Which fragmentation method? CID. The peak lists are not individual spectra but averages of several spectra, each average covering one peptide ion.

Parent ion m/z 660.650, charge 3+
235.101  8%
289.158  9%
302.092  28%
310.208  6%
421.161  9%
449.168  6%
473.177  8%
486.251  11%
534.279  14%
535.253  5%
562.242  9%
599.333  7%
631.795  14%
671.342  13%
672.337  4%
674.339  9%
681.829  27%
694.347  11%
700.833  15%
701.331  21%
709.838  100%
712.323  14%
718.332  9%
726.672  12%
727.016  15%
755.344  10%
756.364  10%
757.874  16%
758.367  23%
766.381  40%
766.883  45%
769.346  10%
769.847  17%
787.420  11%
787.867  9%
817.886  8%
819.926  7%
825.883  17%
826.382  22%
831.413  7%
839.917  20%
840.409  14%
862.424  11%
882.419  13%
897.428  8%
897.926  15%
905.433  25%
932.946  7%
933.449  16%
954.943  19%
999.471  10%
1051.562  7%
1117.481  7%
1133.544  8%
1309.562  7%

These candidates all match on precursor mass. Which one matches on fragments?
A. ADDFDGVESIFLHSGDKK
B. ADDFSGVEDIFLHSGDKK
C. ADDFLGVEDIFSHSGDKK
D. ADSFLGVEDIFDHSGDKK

Candidate C.

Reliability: 0.99
Peak assignments:
235.101  int(FS)
302.092  b3
421.161  a4
449.168  b4
534.279  y5
562.242  b5
631.795  y11++
671.342  y6
672.337  y12-H2O++
700.833  y13-H2O++
701.331  y13-NH3++
709.838  y13++
718.332  b7
757.874  y14-NH3++
758.367  y7
766.381  y14++
766.883  y14++ isotope
831.413  y15-NH3++
839.917  y15++
840.409  y15++ isotope
897.428  y16++
897.926  y16++ isotope
905.433  y8
954.943  y17++
1133.544  y10
1309.562  b12